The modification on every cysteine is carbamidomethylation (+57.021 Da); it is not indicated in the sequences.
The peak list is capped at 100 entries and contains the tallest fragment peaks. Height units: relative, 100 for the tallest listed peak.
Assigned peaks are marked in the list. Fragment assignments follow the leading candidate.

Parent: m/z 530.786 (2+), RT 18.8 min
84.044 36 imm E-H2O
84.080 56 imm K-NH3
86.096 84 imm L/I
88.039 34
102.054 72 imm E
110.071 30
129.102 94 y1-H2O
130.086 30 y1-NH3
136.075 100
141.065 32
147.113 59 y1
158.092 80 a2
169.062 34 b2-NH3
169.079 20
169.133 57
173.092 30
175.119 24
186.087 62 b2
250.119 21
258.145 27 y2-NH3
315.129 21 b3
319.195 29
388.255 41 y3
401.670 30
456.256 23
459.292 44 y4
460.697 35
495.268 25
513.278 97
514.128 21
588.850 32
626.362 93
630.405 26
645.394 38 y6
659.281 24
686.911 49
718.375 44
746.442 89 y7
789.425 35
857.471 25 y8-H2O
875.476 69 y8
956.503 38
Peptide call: NAETSVALQK, probability 99%
Calculated monoisotopic mass: 1059.5560 Da | Intensity explained: 50% | Neutral mass: 1059.557 Da

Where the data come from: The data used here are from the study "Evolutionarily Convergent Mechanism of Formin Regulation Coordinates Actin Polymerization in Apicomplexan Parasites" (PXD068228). Source species: Toxoplasma gondii ME49. Bead-bound proteins boiled in reducing buffer, partly separated on 12% Bis-Tris gel, Coomassie-stained, excised, reduced, alkylated, trypsin-digested in gel; 2 h C18 nanoLC on Orbitrap Eclipse, data-dependent HCD MS2. Conditions of this sample: strain: ME49; extract: in-gel tryptic digest. Proteins were digested with trypsin. Instrument: Orbitrap Eclipse.